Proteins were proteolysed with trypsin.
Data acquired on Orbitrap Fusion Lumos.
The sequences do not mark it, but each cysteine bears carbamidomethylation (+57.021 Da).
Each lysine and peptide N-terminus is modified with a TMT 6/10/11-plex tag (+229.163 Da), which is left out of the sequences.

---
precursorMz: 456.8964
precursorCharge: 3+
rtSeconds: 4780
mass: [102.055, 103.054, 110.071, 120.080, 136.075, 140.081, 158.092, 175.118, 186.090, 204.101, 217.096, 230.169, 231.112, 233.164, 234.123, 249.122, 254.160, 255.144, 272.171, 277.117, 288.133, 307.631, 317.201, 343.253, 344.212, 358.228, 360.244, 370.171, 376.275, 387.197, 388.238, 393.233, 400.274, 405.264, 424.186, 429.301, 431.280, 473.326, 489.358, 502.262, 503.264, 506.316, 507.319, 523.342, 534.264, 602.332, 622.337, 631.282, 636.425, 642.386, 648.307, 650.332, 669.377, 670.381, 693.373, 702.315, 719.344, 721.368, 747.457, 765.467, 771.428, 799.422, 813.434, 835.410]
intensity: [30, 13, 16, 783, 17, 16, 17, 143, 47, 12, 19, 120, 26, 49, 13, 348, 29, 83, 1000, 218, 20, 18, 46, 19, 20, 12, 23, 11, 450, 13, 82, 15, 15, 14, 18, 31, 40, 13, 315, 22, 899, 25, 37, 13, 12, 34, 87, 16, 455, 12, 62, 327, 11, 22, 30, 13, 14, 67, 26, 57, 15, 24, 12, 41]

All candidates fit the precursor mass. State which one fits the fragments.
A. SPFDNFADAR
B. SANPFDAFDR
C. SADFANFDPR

C (SADFANFDPR).

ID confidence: 99%
Fragment annotation: [(120.080, "immonium F"), (158.092, "y1-NH3"), (175.118, "y1"), (230.169, "intact tag"), (254.160, "y2-H2O"), (255.144, "y2-NH3"), (272.171, "y2"), (317.201, "b1"), (360.244, "a2"), (370.171, "y3-NH3"), (387.197, "y3"), (388.238, "b2"), (503.264, "b3"), (534.264, "y4"), (622.337, "a4"), (631.282, "y5-NH3"), (648.307, "y5"), (650.332, "b4"), (693.373, "a5"), (702.315, "y6-NH3"), (719.344, "y6"), (721.368, "b5"), (835.410, "b6")]